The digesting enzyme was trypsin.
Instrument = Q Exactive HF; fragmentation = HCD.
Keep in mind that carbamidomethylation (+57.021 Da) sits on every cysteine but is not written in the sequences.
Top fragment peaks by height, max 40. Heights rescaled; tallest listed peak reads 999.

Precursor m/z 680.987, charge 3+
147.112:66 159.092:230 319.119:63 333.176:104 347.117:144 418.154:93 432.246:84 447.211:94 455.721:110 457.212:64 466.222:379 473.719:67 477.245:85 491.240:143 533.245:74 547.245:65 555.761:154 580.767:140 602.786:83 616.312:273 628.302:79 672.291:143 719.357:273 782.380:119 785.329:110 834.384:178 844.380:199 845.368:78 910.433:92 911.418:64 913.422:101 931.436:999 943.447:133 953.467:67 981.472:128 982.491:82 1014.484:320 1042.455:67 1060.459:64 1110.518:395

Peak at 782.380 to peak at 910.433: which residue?
Taking the difference yields 128.053, in agreement with glutamine (Q), residue mass 128.059.

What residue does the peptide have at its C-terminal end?
Lysine, i.e. K.

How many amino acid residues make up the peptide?
The peptide is 18 residues long.

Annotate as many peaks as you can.
mz,ion
147.112,y1
333.176,y3
432.246,y4
447.211,b7-NH3^2
455.721,b7^2
457.212,y9-H2O^2
466.222,y9^2
491.240,b8^2
547.245,b9-NH3^2
555.761,b9^2
719.357,y7
782.380,b6
834.384,y8
910.433,b7
913.422,y9-H2O
931.436,y9
981.472,b8
1042.455,y10-H2O
1110.518,b9

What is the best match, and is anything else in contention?
(pyro)-QKQREEQAEPDGTEVADK (almost certain)
Probable co-eluting peptide: WCAVSEHENTK (2+, m/z 680.80): b2 347.117, b3 418.154, y5 628.302, y7 844.380, y8 943.447, y9 1014.484